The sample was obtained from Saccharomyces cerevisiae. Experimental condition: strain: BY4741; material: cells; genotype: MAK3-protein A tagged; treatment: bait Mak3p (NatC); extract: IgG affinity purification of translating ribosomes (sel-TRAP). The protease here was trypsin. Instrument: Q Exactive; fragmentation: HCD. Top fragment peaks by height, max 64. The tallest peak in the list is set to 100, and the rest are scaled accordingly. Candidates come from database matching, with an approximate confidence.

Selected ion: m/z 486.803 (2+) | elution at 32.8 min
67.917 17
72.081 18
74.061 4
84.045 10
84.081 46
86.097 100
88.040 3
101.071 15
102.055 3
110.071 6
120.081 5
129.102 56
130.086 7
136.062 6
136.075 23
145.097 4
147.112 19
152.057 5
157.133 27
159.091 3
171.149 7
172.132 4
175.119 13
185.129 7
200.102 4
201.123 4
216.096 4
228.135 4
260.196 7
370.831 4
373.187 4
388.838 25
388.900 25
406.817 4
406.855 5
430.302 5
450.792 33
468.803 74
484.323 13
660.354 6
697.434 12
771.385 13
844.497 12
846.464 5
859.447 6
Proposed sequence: KFNVPVIR
Conf.: very high
PTMs: none; Elemental formula: C46H77N13O10; Monoisotopic mass: 971.5916 Da; Bond coverage: 4 of 7; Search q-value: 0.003; Species: Saccharomyces cerevisiae; Neutral mass: 971.591 Da
What each peak is:
67.917 17 unknown
72.081 18 Imm-V
74.061 4 unknown
84.045 10 unknown
84.081 46 Imm-K-NH3
86.097 100 Imm-L/I
88.040 3 unknown
101.071 15 unknown
102.055 3 unknown
110.071 6 unknown
120.081 5 Imm-F
129.102 56 unknown
130.086 7 unknown
136.062 6 unknown
136.075 23 unknown
145.097 4 unknown
147.112 19 unknown
152.057 5 unknown
157.133 27 unknown
159.091 3 unknown
171.149 7 unknown
172.132 4 unknown
175.119 13 y1
185.129 7 unknown
200.102 4 unknown
201.123 4 unknown
216.096 4 unknown
228.135 4 unknown
260.196 7 unknown
370.831 4 unknown
373.187 4 b3-NH3
388.838 25 unknown
388.900 25 unknown
406.817 4 unknown
406.855 5 unknown
430.302 5 unknown
450.792 33 unknown
468.803 74 unknown
484.323 13 y4
660.354 6 unknown
697.434 12 y6
771.385 13 unknown
844.497 12 y7
846.464 5 unknown
859.447 6 unknown